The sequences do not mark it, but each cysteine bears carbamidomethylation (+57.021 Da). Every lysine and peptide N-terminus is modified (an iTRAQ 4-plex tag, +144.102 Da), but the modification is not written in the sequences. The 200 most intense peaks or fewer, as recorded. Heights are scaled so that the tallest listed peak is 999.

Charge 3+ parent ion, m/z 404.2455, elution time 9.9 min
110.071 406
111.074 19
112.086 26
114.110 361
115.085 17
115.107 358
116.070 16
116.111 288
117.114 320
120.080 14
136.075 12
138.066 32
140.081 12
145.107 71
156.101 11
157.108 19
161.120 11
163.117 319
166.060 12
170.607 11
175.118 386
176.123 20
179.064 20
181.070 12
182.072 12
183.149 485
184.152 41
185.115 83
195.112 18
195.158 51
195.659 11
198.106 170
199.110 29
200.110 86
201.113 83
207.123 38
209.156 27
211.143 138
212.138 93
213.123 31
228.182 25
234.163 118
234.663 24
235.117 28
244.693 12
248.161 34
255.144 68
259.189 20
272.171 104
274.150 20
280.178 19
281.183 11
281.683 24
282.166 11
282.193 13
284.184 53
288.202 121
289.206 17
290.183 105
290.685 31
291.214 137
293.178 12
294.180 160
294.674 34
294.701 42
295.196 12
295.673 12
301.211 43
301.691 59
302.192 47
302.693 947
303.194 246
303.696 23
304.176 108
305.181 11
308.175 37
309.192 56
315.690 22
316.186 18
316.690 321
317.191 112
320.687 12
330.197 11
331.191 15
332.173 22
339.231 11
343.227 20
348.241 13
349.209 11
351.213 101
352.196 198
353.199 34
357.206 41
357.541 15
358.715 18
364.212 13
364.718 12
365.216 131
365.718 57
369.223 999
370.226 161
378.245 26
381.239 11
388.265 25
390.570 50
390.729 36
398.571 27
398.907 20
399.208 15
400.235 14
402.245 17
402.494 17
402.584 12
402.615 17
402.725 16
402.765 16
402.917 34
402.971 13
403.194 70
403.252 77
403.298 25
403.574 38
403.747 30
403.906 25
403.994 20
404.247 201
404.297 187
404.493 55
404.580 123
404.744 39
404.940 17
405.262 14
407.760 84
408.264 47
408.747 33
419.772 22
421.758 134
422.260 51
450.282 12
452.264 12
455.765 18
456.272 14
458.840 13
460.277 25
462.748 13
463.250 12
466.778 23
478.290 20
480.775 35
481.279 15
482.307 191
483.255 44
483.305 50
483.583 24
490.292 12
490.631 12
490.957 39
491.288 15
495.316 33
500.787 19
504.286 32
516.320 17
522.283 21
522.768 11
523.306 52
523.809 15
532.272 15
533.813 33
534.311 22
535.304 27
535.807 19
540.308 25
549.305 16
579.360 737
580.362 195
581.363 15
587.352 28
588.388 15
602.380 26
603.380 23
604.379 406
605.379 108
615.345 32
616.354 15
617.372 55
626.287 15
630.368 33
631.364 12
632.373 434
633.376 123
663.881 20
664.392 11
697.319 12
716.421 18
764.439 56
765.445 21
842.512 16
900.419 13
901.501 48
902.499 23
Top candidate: RPPHPLPPR
How sure: 90%
Modifications: only the fixed ones
Elemental formula: C53[13C]3H91N18[15N]O11
Mass error: -5.8 ppm
Bond coverage: 7 of 8
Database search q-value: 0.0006
Source protein: Nucleoprotein TPR (TPR, P12270)
Residues: 2076-2084
Organism: Homo sapiens
Precursor neutral mass: 1209.715 Da
Peak identities: 110.071 = imm(H) | 111.074 = imm(H) iso1 | 112.086 = imm(R-NH3) | 114.110 = tag reporter | 115.107 = tag reporter | 116.111 = tag reporter | 117.114 = tag reporter | 157.108 = y1-H2O | 175.118 = y1 | 176.123 = y1 iso1 | 183.149 = int(PL-CO) | 184.152 = int(PL-CO) iso1 | 185.115 = y3²⁺ | 195.112 = int(PP) | 207.123 = int(PH-CO) | 211.143 = int(PL) | 235.117 = int(PH) | 248.161 = b3²⁺ | 255.144 = y2-NH3 | 272.171 = y2 | 290.183 = y5²⁺ | 290.685 = y5²⁺ iso1 | 301.211 = b1 | 308.175 = b4-NH3²⁺ | 316.690 = b4²⁺ | 317.191 = b4²⁺ iso1 | 332.173 = int(PPH) | 351.213 = y3-H2O | 352.196 = y3-NH3 | 353.199 = y3-NH3 iso1 | 358.715 = y6²⁺ | 365.216 = b5²⁺ | 365.718 = b5²⁺ iso1 | 369.223 = y3 | 370.226 = y3 iso1 | 381.239 = b2-NH3 | 398.571 = parent-NH3³⁺ | 398.907 = parent-NH3³⁺ iso1 | 404.247 = parent³⁺ | 404.580 = parent³⁺ iso1 | 421.758 = b6²⁺ | 422.260 = b6²⁺ iso1 | 455.765 = y8²⁺ | 478.290 = b3-NH3 | 482.307 = y4 | 495.316 = b3 | 579.360 = y5 | 580.362 = y5 iso1 | 581.363 = y5 iso2 | 604.379 = a4 | 605.379 = a4 iso1 | 615.345 = b4-NH3 | 632.373 = b4 | 633.376 = b4 iso1 | 716.421 = y6 | 842.512 = b6

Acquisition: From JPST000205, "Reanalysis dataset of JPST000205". The sample was obtained from Homo sapiens. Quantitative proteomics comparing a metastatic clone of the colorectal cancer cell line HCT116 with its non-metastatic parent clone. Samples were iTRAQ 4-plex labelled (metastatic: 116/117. Experimental condition: strain: HCT116; material: cells; health: colorectal cancer; itraq mix: metastatic clone (116, 117) vs non-metastatic parent clone (114, 115). Digested with trypsin. Instrument = LTQ Orbitrap Velos.